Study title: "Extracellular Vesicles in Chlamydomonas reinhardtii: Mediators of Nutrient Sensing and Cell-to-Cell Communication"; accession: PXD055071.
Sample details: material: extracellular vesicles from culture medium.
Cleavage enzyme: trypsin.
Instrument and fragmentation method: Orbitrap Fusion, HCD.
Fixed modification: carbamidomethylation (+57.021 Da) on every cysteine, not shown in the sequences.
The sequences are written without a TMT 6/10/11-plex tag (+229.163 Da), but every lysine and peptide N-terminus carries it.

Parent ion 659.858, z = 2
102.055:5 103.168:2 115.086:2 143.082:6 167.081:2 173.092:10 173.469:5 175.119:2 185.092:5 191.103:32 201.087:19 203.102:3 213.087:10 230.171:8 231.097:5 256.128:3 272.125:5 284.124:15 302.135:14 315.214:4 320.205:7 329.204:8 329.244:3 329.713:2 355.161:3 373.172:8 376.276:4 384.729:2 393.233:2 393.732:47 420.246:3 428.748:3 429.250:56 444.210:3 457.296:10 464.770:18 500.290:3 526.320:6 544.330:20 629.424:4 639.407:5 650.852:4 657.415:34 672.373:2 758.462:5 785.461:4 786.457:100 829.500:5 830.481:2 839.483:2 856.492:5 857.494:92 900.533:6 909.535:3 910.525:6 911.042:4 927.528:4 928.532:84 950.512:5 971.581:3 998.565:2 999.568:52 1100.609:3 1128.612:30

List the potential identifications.
  VQSLEAAAETA (99%)

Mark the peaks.
102.06 = E immonium, 115.09 = int. AA-CO, 143.08 = int. AA, 173.09 = y2-H2O, 191.10 = y2, 201.09 = int. EA, 203.10 = int. ET-CO, 213.09 = int. ET-H2O, 230.17 = intact tag, 231.10 = int. ET, 272.13 = int. EAA, 302.14 = y3-H2O, 373.17 = y4-H2O, 444.21 = y5-H2O, 457.30 = b2, 526.32 = b3-H2O, 544.33 = b3, 629.42 = a4, 639.41 = b4-H2O, 650.85 = precursor-H2O++, 657.42 = b4, 758.46 = a5, 786.46 = b5, 829.50 = a6, 839.48 = b6-H2O, 857.49 = b6, 900.53 = a7, 910.53 = b7-H2O, 928.53 = b7, 999.57 = b8, 1100.61 = a9, 1128.61 = b9

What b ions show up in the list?
b2, b3, b4, b5, b6, b7, b8 and b9.

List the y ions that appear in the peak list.
y2.